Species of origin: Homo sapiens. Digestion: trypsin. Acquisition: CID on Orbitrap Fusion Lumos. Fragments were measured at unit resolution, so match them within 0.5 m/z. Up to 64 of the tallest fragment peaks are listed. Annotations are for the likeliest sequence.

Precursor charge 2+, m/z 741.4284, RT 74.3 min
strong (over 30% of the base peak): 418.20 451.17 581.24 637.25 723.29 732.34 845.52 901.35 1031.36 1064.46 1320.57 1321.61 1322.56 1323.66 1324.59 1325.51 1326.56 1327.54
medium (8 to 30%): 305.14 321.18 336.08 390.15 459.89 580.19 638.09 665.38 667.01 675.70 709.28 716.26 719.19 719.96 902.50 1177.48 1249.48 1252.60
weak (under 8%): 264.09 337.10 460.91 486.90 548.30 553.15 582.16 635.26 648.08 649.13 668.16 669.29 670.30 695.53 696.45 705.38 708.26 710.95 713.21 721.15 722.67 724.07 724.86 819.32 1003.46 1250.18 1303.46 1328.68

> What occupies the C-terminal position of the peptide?
That is lysine (K).

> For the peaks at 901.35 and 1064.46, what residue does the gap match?
The two peaks differ by 163.11; this matches tyrosine (Y), residue mass 163.06.

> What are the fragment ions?
390.15 (a(1)) | 418.20 (b(1)) | 451.17 (y(1)) | 553.15 (a(2)) | 580.19 (y(2)) | 581.24 (b(2)) | 582.16 (b(2)+i) | 637.25 (y(3)) | 638.09 (y(3)+i) | 716.26 (a(3)) | 732.34 (prec-H2O²⁺) | 901.35 (y(5)) | 902.50 (y(5)+i) | 1003.46 (a(6)) | 1031.36 (b(6)) | 1064.46 (y(6))

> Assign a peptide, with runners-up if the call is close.
1. [+304.2071]-LYYTGEK[+304.2071] 95%

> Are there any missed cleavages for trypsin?
No site was missed.

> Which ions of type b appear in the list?
b1, b2 and b6.

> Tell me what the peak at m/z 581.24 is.
That's b(2) at m/z 581.24, in other words the first 2 residues (LY), charge 1+.